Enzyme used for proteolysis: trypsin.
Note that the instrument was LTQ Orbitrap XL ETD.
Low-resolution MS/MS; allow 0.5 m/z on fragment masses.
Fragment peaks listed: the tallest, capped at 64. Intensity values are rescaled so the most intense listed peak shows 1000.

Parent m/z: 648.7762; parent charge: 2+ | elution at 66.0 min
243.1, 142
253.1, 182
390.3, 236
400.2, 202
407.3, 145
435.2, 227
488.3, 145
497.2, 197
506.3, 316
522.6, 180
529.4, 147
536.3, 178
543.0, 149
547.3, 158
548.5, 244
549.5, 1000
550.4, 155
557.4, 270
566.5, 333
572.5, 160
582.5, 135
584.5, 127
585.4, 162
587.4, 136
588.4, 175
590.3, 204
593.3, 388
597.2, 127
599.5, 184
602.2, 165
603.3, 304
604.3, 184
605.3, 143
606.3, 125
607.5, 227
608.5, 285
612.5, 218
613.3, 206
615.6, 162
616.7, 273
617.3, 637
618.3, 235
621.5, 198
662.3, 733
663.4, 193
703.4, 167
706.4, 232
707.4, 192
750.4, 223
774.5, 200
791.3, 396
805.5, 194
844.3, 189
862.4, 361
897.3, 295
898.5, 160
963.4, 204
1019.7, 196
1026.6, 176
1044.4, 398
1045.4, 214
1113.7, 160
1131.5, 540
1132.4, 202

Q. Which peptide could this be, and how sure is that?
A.
  LGYTAEDM[Oxidation]FSF: 99%

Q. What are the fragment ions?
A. {"y2": 253.1, "y3": 400.2, "y4": 547.3, "y5": 662.3, "y6": 791.3, "y7": 862.4, "y8": 963.4, "b4": 435.2, "b5": 506.3, "b7": 750.4, "b8": 897.3, "b9": 1044.4, "b10": 1131.5, "y7-H2O": 844.3, "b5-H2O": 488.3, "b6-H2O": 617.3, "b6-H2O+i": 618.3, "y5+i": 663.4, "b9+i": 1045.4, "b10+i": 1132.4}

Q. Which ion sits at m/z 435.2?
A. m/z 435.2 is labelled b4, which refers to the first 4 residues (LGYT), charge 1+.

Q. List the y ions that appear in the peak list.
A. y2, y3, y4, y5, y6, y7 and y8.

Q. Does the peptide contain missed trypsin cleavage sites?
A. It has none.

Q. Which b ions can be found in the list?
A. b4, b5, b7, b8, b9 and b10.